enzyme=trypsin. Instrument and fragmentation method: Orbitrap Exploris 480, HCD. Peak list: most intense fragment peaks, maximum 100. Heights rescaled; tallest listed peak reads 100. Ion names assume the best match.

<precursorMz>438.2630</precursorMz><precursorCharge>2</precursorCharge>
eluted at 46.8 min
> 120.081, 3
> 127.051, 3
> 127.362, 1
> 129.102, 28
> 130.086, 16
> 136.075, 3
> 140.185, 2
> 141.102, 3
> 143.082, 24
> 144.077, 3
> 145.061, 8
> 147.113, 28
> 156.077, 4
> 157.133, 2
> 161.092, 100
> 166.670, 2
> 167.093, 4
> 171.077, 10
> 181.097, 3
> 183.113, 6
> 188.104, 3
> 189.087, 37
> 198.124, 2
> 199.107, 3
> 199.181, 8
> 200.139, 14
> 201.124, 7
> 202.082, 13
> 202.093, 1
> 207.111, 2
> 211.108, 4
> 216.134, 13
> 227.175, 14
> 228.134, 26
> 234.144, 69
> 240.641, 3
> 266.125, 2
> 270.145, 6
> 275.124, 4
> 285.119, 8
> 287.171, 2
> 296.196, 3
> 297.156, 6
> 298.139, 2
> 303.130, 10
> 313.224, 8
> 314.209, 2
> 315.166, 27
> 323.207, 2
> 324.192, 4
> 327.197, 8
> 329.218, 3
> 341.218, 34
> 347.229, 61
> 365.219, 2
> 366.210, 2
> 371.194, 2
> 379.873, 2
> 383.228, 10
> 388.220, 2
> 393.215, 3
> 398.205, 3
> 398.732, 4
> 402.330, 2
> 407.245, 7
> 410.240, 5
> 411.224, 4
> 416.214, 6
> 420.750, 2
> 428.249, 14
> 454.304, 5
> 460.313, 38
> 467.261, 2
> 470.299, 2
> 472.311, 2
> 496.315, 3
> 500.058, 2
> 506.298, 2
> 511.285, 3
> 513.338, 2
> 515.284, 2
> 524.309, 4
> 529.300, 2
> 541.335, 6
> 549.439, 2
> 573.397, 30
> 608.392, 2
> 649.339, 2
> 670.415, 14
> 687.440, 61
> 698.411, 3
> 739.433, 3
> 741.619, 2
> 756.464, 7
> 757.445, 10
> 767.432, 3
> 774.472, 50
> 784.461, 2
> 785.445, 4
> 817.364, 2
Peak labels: 147.113 y1, 234.144 y2, 347.229 y3, 460.313 y4, 573.397 y5, 687.440 y6, 774.472 y7, 189.087 b2, 303.130 b3, 416.214 b4, 529.300 b5, 129.102 y1-H2O, 130.086 y1-NH3, 216.134 y2-H2O, 329.218 y3-H2O, 670.415 y6-NH3, 756.464 y7-H2O, 757.445 y7-NH3, 171.077 b2-H2O, 285.119 b3-H2O, 398.205 b4-H2O, 511.285 b5-H2O, 161.092 a2, 388.220 a4, 183.113 int(LS-H2O), 199.181 int(LL-CO), 200.139 int(NL-CO), 201.124 int(LS), 202.082 int(SN), 227.175 int(LL), 228.134 int(NL), 296.196 int(LLS-H2O), 297.156 int(SNL-H2O), 314.209 int(LLS), 315.166 int(SNL), 341.218 int(NLL), 428.249 int(SNLL), 454.304 int(NLLL)
ID: TSNLLLSK, confident
Modifications: none | Elemental formula: C38H70N10O13 | Calculated monoisotopic mass: 874.5124 Da | Mass error: -1.1 ppm | Share of listed intensity explained: 79% | Cleavages seen: 7 of 7 | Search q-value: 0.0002 | Stretches of unproven order: none